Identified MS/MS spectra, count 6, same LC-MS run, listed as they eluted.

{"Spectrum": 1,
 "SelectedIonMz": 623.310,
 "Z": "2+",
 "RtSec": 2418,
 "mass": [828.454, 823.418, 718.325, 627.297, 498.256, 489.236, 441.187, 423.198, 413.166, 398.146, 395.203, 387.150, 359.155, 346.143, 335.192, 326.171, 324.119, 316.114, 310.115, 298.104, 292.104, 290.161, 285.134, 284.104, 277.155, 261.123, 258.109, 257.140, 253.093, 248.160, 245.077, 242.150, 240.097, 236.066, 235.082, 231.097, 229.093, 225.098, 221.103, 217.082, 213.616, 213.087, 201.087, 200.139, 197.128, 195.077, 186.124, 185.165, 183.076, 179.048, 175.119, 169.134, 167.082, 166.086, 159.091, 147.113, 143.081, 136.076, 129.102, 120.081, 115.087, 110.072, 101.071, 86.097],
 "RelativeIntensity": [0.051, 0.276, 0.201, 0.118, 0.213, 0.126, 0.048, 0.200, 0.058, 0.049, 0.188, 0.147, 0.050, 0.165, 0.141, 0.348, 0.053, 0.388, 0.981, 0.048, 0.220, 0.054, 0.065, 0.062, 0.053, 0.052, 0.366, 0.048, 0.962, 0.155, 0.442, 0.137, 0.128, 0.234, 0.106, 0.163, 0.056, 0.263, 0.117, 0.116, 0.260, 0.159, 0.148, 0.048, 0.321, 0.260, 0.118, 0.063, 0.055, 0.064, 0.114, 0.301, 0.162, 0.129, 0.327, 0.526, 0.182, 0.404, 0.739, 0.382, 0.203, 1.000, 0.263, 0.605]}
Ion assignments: y1 +K at 147.113; y2 +T at 248.160; y3 +S at 335.192; y4 +Y at 498.256; y5 +E at 627.297; y7 +PV at 823.418; b2 +DH at 253.093; b3 +G at 310.115; b4 +L at 423.198; y1-H2O at 129.102; b2-H2O at 235.082; b3-H2O at 292.104; a2 at 225.098; a4 at 395.203; internal-PV-CO at 169.134; internal-PV at 197.128; internal-PVE at 326.171; internal-PVEY at 489.236; imm L/I at 86.097; imm H at 110.072; imm Y at 136.076
Likeliest peptide: DHGLPVEYSTK
ID confidence: 99%
Mods: none
Elemental formula: C55H84N14O19
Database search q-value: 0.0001
Residues whose order the peaks leave open: D1-H2, P5-V6

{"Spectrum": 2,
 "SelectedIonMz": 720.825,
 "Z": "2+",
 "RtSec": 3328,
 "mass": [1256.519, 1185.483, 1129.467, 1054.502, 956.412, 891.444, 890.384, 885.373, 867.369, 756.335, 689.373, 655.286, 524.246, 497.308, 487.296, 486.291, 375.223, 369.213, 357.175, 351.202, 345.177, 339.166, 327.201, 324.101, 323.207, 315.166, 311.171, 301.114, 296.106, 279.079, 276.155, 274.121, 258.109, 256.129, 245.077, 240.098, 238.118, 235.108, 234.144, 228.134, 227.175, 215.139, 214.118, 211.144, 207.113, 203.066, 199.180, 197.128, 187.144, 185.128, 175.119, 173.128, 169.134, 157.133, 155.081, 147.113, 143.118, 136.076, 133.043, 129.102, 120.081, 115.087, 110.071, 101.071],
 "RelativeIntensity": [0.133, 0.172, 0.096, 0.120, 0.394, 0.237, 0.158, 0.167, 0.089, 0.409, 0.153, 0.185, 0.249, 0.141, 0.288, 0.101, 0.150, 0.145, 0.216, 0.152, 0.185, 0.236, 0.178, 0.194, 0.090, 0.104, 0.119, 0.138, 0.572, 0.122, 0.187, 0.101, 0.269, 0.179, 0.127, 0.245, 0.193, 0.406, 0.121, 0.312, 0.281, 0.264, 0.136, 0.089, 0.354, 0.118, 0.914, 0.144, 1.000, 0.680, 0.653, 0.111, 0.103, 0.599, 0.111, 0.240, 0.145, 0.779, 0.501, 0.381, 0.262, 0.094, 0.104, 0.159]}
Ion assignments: y1 +R at 175.119; y4 +FSD at 524.246; y5 +M at 655.286; y6 +T at 756.335; y7 +E at 885.373; y8 +A at 956.412; y11 +GGD at 1185.483; y12 +A at 1256.519; b2 +IA at 185.128; y7-H2O at 867.369; a2 at 157.133; internal-AGGD at 301.114; imm F at 120.081
Likeliest peptide: IAAGGDAETMFSDR
ID confidence: 99%
Mods: none
Elemental formula: C59H93N17O23S
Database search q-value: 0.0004
Residues whose order the peaks leave open: I1-A2, G4-D6, F11-D13

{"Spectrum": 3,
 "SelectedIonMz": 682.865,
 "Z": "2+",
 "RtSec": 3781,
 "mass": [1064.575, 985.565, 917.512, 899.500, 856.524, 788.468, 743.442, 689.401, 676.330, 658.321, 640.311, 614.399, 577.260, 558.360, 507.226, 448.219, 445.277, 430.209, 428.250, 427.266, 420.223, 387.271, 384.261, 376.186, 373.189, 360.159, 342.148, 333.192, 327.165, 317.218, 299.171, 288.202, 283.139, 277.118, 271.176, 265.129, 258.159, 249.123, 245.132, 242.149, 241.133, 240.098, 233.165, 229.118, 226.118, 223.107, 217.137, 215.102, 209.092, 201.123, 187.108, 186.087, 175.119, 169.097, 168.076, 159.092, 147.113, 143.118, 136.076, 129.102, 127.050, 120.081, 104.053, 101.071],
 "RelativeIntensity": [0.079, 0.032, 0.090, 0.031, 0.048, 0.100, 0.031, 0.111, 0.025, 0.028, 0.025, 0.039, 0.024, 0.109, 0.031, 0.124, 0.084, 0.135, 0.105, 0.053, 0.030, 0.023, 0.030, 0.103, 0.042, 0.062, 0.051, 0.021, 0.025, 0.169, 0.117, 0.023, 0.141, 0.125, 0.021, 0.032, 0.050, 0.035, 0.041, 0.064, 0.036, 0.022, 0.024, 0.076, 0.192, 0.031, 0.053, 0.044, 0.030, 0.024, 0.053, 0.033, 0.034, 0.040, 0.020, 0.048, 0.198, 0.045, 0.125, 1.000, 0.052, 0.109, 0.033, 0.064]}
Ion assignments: y1 +K at 147.113; y3 +GI at 317.218; y4 +Q at 445.277; y5 +L at 558.360; y6 +M at 689.401; y7 +V at 788.468; y8 +E at 917.512; y9 +F at 1064.575; b4 at 448.219; b5 +E at 577.260; b6 +V at 676.330; y1-H2O at 129.102; y4-H2O at 427.266; y4-NH3 at 428.250; y8-H2O at 899.500; b3-H2O at 283.139; b4-H2O at 430.209; b6-H2O at 658.321; a4 at 420.223; internal-LQG at 299.171; internal-EVM-H2O at 342.148; internal-EVM at 360.159; internal-MLQ at 373.189; internal-FEV at 376.186; internal-FEVM at 507.226; imm Q at 101.071; imm M at 104.053; imm F at 120.081
Likeliest peptide: GDKFEVMLQGIK
ID confidence: 99%
Mods: none
Elemental formula: C61H101N15O18S
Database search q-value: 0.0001
Residues whose order the peaks leave open: G1-K3, G10-I11

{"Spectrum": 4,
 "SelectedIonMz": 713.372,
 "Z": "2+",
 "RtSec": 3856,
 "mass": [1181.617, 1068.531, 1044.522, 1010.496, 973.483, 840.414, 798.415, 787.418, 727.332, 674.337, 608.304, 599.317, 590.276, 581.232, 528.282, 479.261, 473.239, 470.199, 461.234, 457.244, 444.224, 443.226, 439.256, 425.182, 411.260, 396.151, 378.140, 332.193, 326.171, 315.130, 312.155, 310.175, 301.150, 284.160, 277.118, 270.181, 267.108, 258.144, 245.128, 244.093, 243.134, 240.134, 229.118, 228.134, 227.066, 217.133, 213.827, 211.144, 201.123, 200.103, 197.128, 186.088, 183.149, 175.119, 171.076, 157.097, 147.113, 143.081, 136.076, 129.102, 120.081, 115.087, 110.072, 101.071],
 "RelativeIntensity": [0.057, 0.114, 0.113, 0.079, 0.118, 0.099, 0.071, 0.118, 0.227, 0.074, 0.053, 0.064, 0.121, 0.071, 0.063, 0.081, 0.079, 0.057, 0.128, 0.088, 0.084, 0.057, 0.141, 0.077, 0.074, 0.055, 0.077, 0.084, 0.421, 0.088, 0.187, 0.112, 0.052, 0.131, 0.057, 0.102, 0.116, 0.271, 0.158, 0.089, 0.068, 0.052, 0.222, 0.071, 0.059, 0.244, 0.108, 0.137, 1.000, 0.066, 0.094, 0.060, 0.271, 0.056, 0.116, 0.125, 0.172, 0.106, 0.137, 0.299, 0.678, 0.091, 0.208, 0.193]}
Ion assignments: y1 +K at 147.113; y3 +GQ at 332.193; y4 +E at 461.234; y5 +E at 590.276; y6 +H at 727.332; y7 +I at 840.414; y9 +DL at 1068.531; y10 +L at 1181.617; b2 +FP at 245.128; b4 +LD at 473.239; y1-H2O at 129.102; y2-NH3 at 258.144; y4-H2O at 443.226; a2 at 217.133; internal-EGQ at 315.130; internal-PLD at 326.171; internal-HEE-H2O at 378.140; internal-HEE at 396.151; internal-PLDL at 439.256; internal-DLIH at 479.261; imm Q at 101.071; imm H at 110.072; imm F at 120.081
Likeliest peptide: FPLDLIHEEGQK
ID confidence: 99%
Mods: none
Elemental formula: C65H100N16O20
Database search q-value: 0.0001
Residues whose order the peaks leave open: F1-P2, G10-Q11

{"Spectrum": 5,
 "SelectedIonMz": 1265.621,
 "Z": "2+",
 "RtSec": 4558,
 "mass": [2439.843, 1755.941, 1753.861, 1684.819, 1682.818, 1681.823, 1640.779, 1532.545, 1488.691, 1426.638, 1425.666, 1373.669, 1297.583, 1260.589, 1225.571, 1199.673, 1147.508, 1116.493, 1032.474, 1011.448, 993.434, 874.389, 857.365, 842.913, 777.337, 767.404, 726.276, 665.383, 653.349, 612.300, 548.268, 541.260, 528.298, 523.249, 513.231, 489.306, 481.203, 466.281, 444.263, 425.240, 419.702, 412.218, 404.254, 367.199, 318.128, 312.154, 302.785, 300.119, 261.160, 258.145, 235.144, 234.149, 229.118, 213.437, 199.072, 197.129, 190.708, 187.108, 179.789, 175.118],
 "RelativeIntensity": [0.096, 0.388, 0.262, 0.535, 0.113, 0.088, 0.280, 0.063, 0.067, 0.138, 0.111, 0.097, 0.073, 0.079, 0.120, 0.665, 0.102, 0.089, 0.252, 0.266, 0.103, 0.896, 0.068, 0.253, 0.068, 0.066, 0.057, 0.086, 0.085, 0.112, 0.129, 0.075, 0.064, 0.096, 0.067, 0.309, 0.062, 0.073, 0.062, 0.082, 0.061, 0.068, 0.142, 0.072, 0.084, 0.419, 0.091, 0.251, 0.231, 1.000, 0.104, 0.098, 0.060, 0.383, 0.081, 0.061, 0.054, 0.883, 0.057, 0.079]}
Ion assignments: y5 at 548.268; y7 +ND at 777.337; y8 +P at 874.389; y9 +H at 1011.448; y11 +TI at 1225.571; y15 at 1640.779; y16 +L at 1753.861; b3 +EST at 318.128; y8-NH3 at 857.365; y9-H2O at 993.434; b2-H2O at 199.072; b3-H2O at 300.119; b6-H2O at 541.260; b7-H2O at 612.300
Likeliest peptide: ESTIGAAFLSQSITIHPNDGNETK
ID confidence: 90%
Mods: none
Elemental formula: C108H172N30O40
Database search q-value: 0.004
Residues whose order the peaks leave open: E1-T3, I4-F8, S10-I13, T14-I15, N18-D19, G20-K24

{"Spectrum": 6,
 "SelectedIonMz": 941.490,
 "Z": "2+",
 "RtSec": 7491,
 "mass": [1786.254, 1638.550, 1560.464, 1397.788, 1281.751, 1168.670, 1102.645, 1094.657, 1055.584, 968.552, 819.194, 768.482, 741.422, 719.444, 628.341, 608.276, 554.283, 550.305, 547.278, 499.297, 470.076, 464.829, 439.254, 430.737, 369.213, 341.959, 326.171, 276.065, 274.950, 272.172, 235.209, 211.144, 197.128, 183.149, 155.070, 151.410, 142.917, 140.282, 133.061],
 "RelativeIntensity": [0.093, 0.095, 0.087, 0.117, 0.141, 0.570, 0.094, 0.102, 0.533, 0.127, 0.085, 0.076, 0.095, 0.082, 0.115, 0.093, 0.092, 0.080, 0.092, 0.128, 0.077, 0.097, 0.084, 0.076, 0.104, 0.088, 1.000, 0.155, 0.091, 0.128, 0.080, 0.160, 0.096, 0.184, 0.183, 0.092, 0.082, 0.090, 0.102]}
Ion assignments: y2 +PR at 272.172; y4 +LN at 499.297; y5 +E at 628.341; y6 +L at 741.422; y8 +NL at 968.552; y9 +S at 1055.584; y10 +I at 1168.670; y11 +I at 1281.751; b2 +DC[Carbamidomethyl] at 276.065; internal-PLD at 326.171; internal-PLDI at 439.254
Likeliest peptide: DC[Carbamidomethyl]PLDIISNLLELNPR
ID confidence: 99%
Mods: carbamidomethylation on C2
Elemental formula: C81H136N22O27S
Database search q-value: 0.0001
Residues whose order the peaks leave open: D1-C2, P3-D5, N9-L10, L13-N14, P15-R16

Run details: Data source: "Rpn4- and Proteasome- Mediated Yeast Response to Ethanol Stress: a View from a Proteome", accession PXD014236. The sample was taken from Saccharomyces cerevisiae. Digest: trypsin. The data come from Q Exactive HF.